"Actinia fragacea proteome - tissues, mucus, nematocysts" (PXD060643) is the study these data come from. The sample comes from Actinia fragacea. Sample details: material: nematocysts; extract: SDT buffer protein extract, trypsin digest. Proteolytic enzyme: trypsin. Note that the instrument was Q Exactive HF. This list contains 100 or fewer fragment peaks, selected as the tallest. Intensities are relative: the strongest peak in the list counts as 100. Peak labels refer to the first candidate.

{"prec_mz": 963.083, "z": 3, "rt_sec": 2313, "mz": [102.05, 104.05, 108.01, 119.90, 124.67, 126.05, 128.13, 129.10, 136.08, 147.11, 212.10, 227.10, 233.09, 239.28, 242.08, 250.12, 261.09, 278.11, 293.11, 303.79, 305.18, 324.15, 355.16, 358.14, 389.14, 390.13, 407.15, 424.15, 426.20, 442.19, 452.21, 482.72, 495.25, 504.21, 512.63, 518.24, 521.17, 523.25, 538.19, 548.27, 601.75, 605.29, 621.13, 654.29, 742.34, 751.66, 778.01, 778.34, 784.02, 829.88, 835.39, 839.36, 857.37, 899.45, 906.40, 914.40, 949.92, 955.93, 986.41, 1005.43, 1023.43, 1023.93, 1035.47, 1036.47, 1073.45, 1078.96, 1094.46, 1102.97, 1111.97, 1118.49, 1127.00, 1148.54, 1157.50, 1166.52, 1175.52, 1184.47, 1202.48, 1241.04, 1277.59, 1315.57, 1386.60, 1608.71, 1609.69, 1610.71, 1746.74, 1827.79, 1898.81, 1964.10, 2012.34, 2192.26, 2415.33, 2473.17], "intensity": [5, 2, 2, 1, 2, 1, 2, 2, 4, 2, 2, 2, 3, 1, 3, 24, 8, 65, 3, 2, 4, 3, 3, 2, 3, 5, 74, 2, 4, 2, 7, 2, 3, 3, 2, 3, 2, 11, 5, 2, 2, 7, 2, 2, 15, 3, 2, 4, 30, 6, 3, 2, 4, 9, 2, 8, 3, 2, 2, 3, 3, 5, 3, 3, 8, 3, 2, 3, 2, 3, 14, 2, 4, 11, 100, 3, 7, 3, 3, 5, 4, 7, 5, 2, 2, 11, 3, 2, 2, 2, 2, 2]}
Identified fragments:
ion	m/z
y1 +K	147.11
y3 +GT	305.18
y5 +NE	548.27
y6 +G	605.29
y7 +H	742.34
y8 +D	857.37
y9 +E	986.41
y10 +S	1073.45
y11 +E	1202.48
y11^2+	601.75
y12 +L	1315.57
y13 +A	1386.60
y17	1827.79
y17^2+	914.40
y18 +A	1898.81
y18^2+	949.92
y21^2+ +PEQ	1127.00
y22^2+ +P	1175.52
y23^2+ +M	1241.04
b2 +NY	278.11
b3 +E	407.15
b4 +M	538.19
y1-H2O	129.10
y8-H2O	839.36
y11-H2O	1184.47
y19-NH3^2+	1005.43
y22-H2O^2+	1166.52
b2-NH3	261.09
b3-H2O	389.14
b3-NH3	390.13
b4-NH3	521.17
a2	250.12
int. PE	227.10
int. YE	293.11
int. PPE	324.15
int. PEQ	355.16
int. EMP	358.14
int. YEM	424.15
int. PEQA	426.20
int. PTNE	442.19
int. PPEQ	452.21
int. PPEQA	523.25
imm(E)	102.05
imm(M)	104.05
imm(Y)	136.08
ID: NYEMPPEQAPTNEALESEDHGNEGTK
Probability correct: 99%
Mods: none | Formula: C119H179N33O49S | Monoisotopic mass: 2886.2250 Da | Bonds covered: 17 of 25